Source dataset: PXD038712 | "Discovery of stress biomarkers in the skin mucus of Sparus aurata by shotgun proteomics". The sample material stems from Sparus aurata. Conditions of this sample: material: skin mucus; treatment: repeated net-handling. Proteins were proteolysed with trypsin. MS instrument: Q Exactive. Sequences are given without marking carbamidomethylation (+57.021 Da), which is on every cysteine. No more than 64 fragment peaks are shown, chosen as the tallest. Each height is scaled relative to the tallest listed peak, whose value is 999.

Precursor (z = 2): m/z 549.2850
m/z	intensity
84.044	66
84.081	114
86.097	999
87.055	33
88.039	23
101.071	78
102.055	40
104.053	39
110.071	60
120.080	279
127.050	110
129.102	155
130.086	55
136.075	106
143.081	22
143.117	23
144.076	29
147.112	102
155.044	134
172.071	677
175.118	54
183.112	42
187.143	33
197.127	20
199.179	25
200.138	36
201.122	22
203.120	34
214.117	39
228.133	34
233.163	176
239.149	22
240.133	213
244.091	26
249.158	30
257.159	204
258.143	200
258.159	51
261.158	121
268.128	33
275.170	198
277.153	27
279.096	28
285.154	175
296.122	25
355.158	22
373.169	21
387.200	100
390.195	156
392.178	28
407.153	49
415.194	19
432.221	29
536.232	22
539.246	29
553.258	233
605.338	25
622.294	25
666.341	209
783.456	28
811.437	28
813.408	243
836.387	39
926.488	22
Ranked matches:
1. GNIFIYDQK: 0.99
PTMs: none | Chemical formula: C51H76N12O15 | Monoisotopic mass: 1096.5553 Da | Error: +0.1 ppm | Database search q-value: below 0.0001 | Measured neutral mass: 1096.555 Da
What each peak is:
| m/z | ion |
|---|---|
| 84.04 | Imm-Q-NH3 |
| 84.08 | Imm-K-NH3 |
| 86.10 | Imm-L/I |
| 87.06 | Imm-N |
| 88.04 | Imm-D |
| 101.07 | Imm-Q |
| 120.08 | Imm-F |
| 129.10 | y1-H2O |
| 130.09 | y1-NH3 |
| 136.08 | Imm-Y |
| 144.08 | a2 |
| 147.11 | y1 |
| 155.04 | b2-NH3 |
| 172.07 | b2 |
| 200.14 | internal NI-CO |
| 228.13 | internal NI |
| 233.16 | internal IF-CO |
| 244.09 | internal DQ |
| 249.16 | internal IY-CO |
| 257.16 | a3 |
| 258.14 | y2-NH3 |
| 261.16 | internal IF |
| 268.13 | b3-NH3 |
| 275.17 | y2 |
| 277.15 | internal IY |
| 279.10 | internal YD |
| 285.15 | b3 |
| 373.17 | y3-NH3 |
| 390.20 | y3 |
| 392.18 | internal IYD |
| 407.15 | internal YDQ |
| 415.19 | b4-NH3 |
| 432.22 | b4 |
| 536.23 | y4-NH3 |
| 539.25 | internal FIYD |
| 553.26 | y4 |
| 666.34 | y5 |
| 813.41 | y6 |
| 926.49 | y7 |